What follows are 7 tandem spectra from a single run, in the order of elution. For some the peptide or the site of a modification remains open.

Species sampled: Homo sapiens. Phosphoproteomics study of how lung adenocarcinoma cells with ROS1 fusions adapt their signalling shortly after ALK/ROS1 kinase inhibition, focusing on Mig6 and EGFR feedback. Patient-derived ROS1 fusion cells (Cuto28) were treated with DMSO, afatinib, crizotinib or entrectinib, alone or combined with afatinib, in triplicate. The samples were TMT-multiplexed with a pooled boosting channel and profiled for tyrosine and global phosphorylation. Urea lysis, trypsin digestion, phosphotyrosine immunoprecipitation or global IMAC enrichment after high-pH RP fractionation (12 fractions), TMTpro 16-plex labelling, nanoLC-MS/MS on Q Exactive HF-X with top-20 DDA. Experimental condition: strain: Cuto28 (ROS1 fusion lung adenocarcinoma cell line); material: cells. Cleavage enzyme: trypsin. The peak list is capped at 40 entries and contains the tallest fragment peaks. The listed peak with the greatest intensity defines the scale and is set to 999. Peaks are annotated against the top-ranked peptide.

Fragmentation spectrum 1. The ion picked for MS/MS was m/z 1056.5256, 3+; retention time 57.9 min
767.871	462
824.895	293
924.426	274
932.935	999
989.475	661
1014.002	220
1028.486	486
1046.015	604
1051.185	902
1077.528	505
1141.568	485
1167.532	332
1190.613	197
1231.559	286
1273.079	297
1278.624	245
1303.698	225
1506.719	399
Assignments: 1077.53 = y6+ | 1190.61 = y7+ +I | 1303.70 = y8+ +L | 1014.00 = y14++ | 1028.49 = b6+ | 1141.57 = b7+ +L | 1278.62 = b8+ +H | 767.87 = b10++ +QQ | 824.90 = b11++ +N | 932.94 = b13++ +TD | 989.48 = b14++ +L | 1046.02 = b15++ +I | 1167.53 = b16++ +Y[Phospho] | 1231.56 = b17++ +Q | 924.43 = b13-NH3++ | 1273.08 = b18-H2O++
Possible identities: {"[TMTpro]-NTDYTELHQQNTDLIY[Phospho]QTGPK[TMTpro]": "99%"}
Precursor mass error: +2.5 ppm
Protein's organism: Homo sapiens

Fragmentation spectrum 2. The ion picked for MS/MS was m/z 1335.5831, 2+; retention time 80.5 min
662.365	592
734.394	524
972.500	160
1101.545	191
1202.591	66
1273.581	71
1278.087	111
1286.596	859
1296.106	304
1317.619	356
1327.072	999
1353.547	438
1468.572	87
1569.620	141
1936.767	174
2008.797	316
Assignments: 734.39 = y6+ | 1353.55 = y11+ | 1468.57 = y12+ +D | 1569.62 = y13+ +T | 2008.80 = y16+ +YFE | 662.37 = b3+ +[TMTpro]-LED | 972.50 = b5+ +YF | 1101.55 = b6+ +E | 1202.59 = b7+ +T | 1317.62 = b8+ +D | 1936.77 = b13+ | 1286.60 = precursor-H3PO4++ | 1327.07 = precursor-NH3++
Possible identities: {"[TMTpro]-LEDYFETDSSY[Phospho]SDANNFIR": "90%"}
Precursor mass error: +0.8 ppm
Protein's organism: Homo sapiens

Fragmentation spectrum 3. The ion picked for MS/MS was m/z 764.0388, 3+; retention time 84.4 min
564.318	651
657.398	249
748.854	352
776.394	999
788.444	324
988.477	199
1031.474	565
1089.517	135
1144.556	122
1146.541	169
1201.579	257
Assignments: 657.40 = y6+ | 788.44 = y7+ +M | 1031.47 = y8+ +Y[Phospho] | 1144.56 = y9+ +L | 1201.58 = y10+ +G | 564.32 = b2+ +[TMTpro]-C[Carbamidomethyl]V | 776.39 = b4+ +PD | 988.48 = b6+ +PD | 1089.52 = b7+ +T | 1146.54 = b8+ +G | 748.85 = y13-H2O++
Possible identities: {"[TMTpro]-C[Carbamidomethyl]VPDPDTGLY[Phospho]MLQLAGR": "99%"}
Precursor mass error: +3.8 ppm
Protein's organism: Homo sapiens

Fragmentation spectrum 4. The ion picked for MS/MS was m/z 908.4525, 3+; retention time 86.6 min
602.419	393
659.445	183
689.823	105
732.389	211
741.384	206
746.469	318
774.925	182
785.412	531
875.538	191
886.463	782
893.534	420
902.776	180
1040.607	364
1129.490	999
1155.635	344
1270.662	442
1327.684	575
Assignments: 785.41 = y4+ | 886.46 = y5+ +T | 1129.49 = y6+ +Y[Phospho] | 602.42 = b3+ +[TMTpro]-LAL | 659.45 = b4+ +G | 746.47 = b5+ +S | 893.53 = b6+ +F | 1040.61 = b7+ +F | 1155.64 = b8+ +D | 1270.66 = b9+ +D | 1327.68 = b10+ +G | 689.82 = y9-H2O++ | 875.54 = b6-H2O+ | 902.78 = precursor-NH3+++
Possible identities: {"[TMTpro]-LALGSFFDDGPGIY[Phospho]TSC[Carbamidomethyl]SK[TMTpro]": "99%"}
Precursor mass error: +5.4 ppm

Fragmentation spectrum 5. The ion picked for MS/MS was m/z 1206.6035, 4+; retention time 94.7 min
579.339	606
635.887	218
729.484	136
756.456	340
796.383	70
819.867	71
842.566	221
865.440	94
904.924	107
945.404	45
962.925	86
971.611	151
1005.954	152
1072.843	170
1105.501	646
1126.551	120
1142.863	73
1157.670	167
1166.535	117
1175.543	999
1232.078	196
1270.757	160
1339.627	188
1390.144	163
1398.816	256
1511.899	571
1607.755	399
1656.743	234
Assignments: 819.87 = y9++ | 904.92 = y11++ +AV | 1005.95 = y13++ +SD | 1175.54 = y16++ +PLE | 1232.08 = y17++ +L | 1339.63 = y19++ +SQ | 1390.14 = y20++ +T | 1656.74 = y25++ | 729.48 = b4+ | 842.57 = b5+ +L | 971.61 = b6+ +E | 1157.67 = b8+ +EG | 1270.76 = b9+ +L | 1398.82 = b10+ +Q | 1511.90 = b11+ +L | 1105.50 = y5-NH3+ | 1166.54 = y16-H2O++ | 1607.76 = y25-H3PO4++
Possible identities: {"[TMTpro]-IIPTLEEGLQLPS[Phospho]PTATSQLPLESDAVEC[Carbamidomethyl]LNYQHY[Phospho]K[TMTpro]": "50%", "[TMTpro]-IIPTLEEGLQLPS[Phospho]PTATSQLPLESDAVEC[Carbamidomethyl]LNY[Phospho]QHYK[TMTpro]": "15%", "[TMTpro]-IIPTLEEGLQLPSPT[Phospho]ATSQLPLESDAVEC[Carbamidomethyl]LNYQHY[Phospho]K[TMTpro]": "10%", "[TMTpro]-IIPTLEEGLQLPSPTAT[Phospho]SQLPLESDAVEC[Carbamidomethyl]LNYQHY[Phospho]K[TMTpro]": "5%", "something else": "20%"}
The site of the modification is ambiguous.

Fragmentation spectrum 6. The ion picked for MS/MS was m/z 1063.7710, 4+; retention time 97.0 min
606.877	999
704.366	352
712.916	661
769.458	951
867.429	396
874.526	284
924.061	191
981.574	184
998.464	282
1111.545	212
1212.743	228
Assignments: 867.43 = y7+ | 998.46 = y8+ +M | 1111.55 = y9+ +L | 1212.74 = b8+ | 606.88 = b8++ | 712.92 = b10++ +PD | 769.46 = b11++ +I | 874.53 = b13++ +PI | 924.06 = b14++ +V | 981.57 = b15++ +D
Possible identities: {"[TMTpro]-RPMSIPIIPDIPIVDAQSGEDY[Phospho]DSFLMYSDDVLR": "80%", "something else": "20%"}

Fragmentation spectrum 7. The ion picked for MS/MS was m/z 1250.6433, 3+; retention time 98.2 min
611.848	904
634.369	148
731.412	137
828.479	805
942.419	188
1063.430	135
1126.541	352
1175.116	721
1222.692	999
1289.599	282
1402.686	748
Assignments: 634.37 = y6+ | 731.41 = y7+ +P | 828.48 = y8+ +P | 1222.69 = y12+ | 611.85 = y12++ | 1063.43 = b6+ | 1289.60 = b8+ +LL | 1402.69 = b9+ +I
Possible identities: {"[TMTpro]-TPSDY[Phospho]DLLIPPLGEDAFDALPPSLPPPPPPAR": "55%", "something else": "45%"}